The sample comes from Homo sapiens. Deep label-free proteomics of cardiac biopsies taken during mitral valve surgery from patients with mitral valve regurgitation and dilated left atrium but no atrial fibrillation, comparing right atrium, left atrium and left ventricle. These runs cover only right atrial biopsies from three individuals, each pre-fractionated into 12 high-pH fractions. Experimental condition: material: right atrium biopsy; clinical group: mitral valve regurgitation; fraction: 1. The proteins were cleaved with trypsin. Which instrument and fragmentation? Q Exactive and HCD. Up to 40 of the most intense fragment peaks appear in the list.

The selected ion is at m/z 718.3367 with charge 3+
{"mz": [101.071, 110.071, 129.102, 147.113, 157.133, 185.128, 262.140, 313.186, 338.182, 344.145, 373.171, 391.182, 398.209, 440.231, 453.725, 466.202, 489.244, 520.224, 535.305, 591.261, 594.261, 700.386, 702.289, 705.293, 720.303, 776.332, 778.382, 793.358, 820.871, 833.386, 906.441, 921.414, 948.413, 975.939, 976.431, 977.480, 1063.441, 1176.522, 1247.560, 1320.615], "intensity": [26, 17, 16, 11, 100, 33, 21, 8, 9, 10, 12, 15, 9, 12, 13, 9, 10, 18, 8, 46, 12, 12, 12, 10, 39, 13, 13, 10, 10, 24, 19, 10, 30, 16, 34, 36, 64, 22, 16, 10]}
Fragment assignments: 147.11 (y1 +K), 262.14 (y2 +D), 391.18 (y3 +E), 520.22 (y4 +E), 591.26 (y5 +A), 720.30 (y6 +Q(deam)), 833.39 (y7 +L), 948.41 (y8 +D), 1063.44 (y9 +D), 1176.52 (y10 +L), 1247.56 (y11 +A), 820.87 (y14^2+ +HQQ), 185.13 (b2 +AL), 313.19 (b3 +Q), 778.38 (b7), 906.44 (b8 +Q), 453.73 (b8^2+), 977.48 (b9 +A), 489.24 (b9^2+), 1320.62 (b12 +LDD), 129.10 (y1-H2O), 373.17 (y3-H2O), 702.29 (y6-H2O), 466.20 (y8-NH3^2+), 975.94 (y17-H2O^2+), 976.43 (y17-NH3^2+), 157.13 (a2), 344.15 (int. LDD), 101.07 (Q immonium), 110.07 (H immonium)
Leading candidate: ALQEAHQQALDDLQ(deam)AEEDK (99%)
Modified residues: deamidation on Q14
Explained intensity: 87%
Backbone bonds with an ion: 15 of 18
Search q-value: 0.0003
Residues whose order the peaks leave open: A1-L2, E4-A5, H6-Q7